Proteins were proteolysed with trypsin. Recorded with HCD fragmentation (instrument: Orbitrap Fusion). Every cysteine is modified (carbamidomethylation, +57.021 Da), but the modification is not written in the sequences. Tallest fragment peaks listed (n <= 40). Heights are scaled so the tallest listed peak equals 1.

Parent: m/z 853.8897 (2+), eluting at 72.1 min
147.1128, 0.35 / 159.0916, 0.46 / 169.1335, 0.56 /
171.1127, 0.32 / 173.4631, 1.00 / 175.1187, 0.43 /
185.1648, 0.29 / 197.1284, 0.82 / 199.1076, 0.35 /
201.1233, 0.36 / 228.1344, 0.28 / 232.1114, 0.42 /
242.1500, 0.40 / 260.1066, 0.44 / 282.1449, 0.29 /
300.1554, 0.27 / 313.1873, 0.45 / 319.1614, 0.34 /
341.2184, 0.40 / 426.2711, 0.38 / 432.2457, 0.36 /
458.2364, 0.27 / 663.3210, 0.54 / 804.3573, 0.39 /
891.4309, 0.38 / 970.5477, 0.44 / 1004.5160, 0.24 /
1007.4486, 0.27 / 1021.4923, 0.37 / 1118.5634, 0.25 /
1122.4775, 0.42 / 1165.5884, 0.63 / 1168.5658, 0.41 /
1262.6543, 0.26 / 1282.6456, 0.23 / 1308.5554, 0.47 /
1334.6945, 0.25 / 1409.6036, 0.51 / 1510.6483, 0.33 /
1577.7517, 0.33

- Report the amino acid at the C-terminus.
  K = lysine.

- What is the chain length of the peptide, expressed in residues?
  14 residues.

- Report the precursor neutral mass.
  1705.765 Da, which is the difference m/z − 1.00728 multiplied by 2.

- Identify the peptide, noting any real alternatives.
  VPTTWDEMWELGDK - almost certain, 99%

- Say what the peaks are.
  147.1128 (y1); 319.1614 (y3); 432.2457 (y4); 1007.4486 (y8); 1122.4775 (y9); 1308.5554 (y10); 1409.6036 (y11); 1510.6483 (y12); 804.3573 (y13^2); 197.1284 (b2); 169.1335 (a2); 282.1449 (int(PTT-H2O)); 300.1554 (int(PTT)); 159.0916 (immonium W)